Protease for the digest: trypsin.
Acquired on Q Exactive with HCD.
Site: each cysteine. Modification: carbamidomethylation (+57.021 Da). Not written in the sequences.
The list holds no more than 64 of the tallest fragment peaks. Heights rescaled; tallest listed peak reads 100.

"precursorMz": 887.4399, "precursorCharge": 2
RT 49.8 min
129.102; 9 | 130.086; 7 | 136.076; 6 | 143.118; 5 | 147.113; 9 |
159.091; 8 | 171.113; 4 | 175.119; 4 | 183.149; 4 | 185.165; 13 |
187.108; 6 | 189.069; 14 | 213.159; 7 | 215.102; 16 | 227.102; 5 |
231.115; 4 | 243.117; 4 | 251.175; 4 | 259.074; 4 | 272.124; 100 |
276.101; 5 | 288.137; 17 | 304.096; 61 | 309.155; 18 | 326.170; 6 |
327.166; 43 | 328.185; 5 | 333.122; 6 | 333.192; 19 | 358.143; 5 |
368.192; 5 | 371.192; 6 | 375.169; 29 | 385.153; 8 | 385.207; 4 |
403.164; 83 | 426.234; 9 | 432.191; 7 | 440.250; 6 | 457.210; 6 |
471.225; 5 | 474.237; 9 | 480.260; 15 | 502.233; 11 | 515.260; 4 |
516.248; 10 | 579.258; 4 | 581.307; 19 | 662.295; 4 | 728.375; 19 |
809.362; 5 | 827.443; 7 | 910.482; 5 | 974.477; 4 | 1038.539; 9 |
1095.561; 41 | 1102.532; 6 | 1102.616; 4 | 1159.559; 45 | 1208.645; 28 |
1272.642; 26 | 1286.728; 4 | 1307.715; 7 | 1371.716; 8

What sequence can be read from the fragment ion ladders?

The precursor m/z of 887.4399 at charge 2+ translates to a neutral mass of 1772.865 Da.

y series, C-terminal residue first, counted from water plus a proton (19.018):
y1 147.113: +128.095 = K
y2 333.192: +186.079 = W
y3 480.260: +147.068 = F
y4 581.307: +101.047 = T
y5 728.375: +147.068 = F
y6 827.443: +99.068 = V
y7 974.477: +147.034 = M(+15.99)
y(n) 1102.532: +128.055 = a gap that could be Q, or A + G
y(n) 1159.559: +57.027 = G
y(n) 1272.642: +113.083 = L/I
y(n) 1371.716: +99.074 = V
Last y ion to whole peptide (MH+): 402.16 = a gap, not read here

b series, N-terminal residue first, counted from a proton (1.007):
b2 215.102: +214.095 = a gap that could be D + V
b3 272.124: +57.022 = G
b4 403.164: +131.040 = M
b5 502.233: +99.069 = V

Partial sequence: {214.095}GMVLG{128.055}M[Oxidation]VFTFWK. Mass does not tell L from I, so L stands for either.

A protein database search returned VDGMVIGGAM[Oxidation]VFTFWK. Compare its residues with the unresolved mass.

214.095 = VD (calculated 214.095)
128.055 = GA (calculated 128.059)
The whole peptide comes to 1772.863 Da, against 1772.865 measured.

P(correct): 99%
Fragment assignments: 147.113 -> y1; 333.192 -> y2; 480.260 -> y3; 581.307 -> y4; 728.375 -> y5; 827.443 -> y6; 974.477 -> y7; 1102.532 -> y9; 1159.559 -> y10; 1272.642 -> y11; 1371.716 -> y12; 215.102 -> b2; 272.124 -> b3; 403.164 -> b4; 502.233 -> b5; 129.102 -> y1-H2O; 130.086 -> y1-NH3; 910.482 -> y7-CH4SO; 1038.539 -> y9-CH4SO; 1095.561 -> y10-CH4SO; 1208.645 -> y11-CH4SO; 1307.715 -> y12-CH4SO; 385.153 -> b4-H2O; 187.108 -> a2; 375.169 -> a4; 474.237 -> a5; 143.118 -> internal IG-CO; 171.113 -> internal IG; 185.165 -> internal VI-CO; 189.069 -> internal GM; 213.159 -> internal VI; 231.115 -> internal MV; 276.101 -> internal GAM[Oxidation]; 288.137 -> internal GMV; 304.096 -> internal DGM; 333.122 -> internal GGAM[Oxidation]; 159.091 -> imm(W)